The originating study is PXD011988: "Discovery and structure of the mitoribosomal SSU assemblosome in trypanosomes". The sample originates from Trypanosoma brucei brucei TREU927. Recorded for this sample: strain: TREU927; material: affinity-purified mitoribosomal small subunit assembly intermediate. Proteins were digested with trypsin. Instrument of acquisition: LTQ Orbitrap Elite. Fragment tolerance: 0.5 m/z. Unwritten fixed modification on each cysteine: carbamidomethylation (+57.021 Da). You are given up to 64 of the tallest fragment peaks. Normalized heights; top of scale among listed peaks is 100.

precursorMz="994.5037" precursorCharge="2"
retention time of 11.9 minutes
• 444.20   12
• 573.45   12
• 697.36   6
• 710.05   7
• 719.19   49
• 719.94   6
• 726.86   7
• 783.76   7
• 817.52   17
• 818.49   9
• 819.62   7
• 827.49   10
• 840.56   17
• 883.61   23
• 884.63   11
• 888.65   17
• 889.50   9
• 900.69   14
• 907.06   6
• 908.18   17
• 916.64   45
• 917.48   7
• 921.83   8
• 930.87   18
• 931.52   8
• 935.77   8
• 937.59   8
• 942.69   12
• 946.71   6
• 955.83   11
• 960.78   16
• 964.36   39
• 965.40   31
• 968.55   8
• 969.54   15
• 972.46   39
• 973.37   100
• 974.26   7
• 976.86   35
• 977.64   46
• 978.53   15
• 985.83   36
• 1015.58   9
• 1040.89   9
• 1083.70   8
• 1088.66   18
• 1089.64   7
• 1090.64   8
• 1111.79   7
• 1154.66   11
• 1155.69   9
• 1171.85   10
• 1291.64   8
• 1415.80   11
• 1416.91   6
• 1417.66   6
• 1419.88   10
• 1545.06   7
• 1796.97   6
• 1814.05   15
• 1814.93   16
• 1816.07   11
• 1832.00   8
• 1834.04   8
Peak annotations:
573.45	y4
900.69	y7
1171.85	y10
719.19	y13^2+
783.76	y14^2+
930.87	y16^2+
817.52	b7
888.65	b8
1088.66	b10
1415.80	b13
1814.05	b16
883.61	y7-NH3
1083.70	y9-NH3
1154.66	y10-NH3
1419.88	y13-NH3
710.05	y13-H2O^2+
969.54	b9-H2O
1796.97	b16-NH3
985.83	precursor-H2O^2+
818.49	b7 M+1
884.63	y7-NH3 M+1
889.50	b8 M+1
1089.64	b10 M+1
1155.69	y10-NH3 M+1
1416.91	b13 M+1
1814.93	b16 M+1
Peptide matches:
1. KYMEAGHAVTPTEELRR	0.99
Formula: C85H138N26O27S
Mass error: -0.9 ppm
Explained intensity: 38%
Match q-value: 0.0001
Organism: Trypanosoma brucei
Residues whose order the peaks leave open: Y2-M3, A5-H7, V9-T10, P11-E13, E14-R16